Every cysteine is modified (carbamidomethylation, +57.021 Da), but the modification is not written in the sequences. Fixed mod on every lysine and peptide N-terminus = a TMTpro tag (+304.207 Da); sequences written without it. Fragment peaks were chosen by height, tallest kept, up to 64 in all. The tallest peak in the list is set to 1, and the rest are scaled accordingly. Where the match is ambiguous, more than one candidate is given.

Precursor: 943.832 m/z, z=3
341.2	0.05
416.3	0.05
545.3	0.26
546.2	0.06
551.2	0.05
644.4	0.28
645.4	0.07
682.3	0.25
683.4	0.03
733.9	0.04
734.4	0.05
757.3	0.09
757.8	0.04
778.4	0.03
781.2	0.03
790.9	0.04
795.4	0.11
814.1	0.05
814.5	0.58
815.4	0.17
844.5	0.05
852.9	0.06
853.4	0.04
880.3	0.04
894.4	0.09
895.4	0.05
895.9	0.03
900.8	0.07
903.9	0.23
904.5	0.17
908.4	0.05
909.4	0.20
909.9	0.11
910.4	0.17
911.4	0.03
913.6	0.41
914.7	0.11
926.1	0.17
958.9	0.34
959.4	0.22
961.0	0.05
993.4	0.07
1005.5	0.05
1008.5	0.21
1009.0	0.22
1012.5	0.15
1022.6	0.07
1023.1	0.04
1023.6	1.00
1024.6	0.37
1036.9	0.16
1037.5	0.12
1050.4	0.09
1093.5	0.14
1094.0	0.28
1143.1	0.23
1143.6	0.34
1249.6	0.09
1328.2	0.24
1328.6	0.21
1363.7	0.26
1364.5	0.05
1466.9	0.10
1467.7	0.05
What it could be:
  N(deam)DFVELPENPEDLVVGLVEQLR	fairly high
Mods: deamidation on N1
Formula: C120[13C]7H202N28[15N]2O42
Theoretical neutral mass: 2828.4768 Da
Matched intensity: 70%
Cleavages seen: 14 of 21
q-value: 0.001
Source protein: Succinate dehydrogenase flavoprotein subunit (KY5_4959c, A0A291QEP0)
Protein positions: 421-442
Organism: Streptomyces formicae
Residues whose order the peaks leave open: N1-F3, V4-L6, P7-E8, P10-E11, Q20-L21
Labelled peaks:
  416.3 y3
  545.3 y4
  644.4 y5
  757.3 y6
  814.5 y7
  913.6 y8
  1012.5 y9
  1466.9 y13
  733.9 y13++
  790.9 y14++
  903.9 y16++
  682.3 b3
  1023.6 b6
  1249.6 b8
  1363.7 b9
  795.4 b11++
  852.9 b12++
  909.4 b13++
  958.9 b14++
  1009.0 b15++
  1036.9 b16++
  1094.0 b17++
  1143.6 b18++
  1328.2 b21++
  1005.5 b6-H2O
  546.2 y4 isotope
  645.4 y5 isotope
  683.4 b3 isotope
  815.4 y7 isotope
  914.7 y8 isotope
  1024.6 b6 isotope
  1364.5 b9 isotope
  1467.7 y13 isotope

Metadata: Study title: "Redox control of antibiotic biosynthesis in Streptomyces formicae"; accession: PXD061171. Organism of origin: Streptomyces formicae. Sample conditions: material: whole-cell biomass; medium: SFM agar; time: 5 days growth. The digesting enzyme was trypsin. The spectra come from Orbitrap Eclipse, and fragmentation was by CID. Fragments were measured at unit resolution, so match them within 0.5 m/z.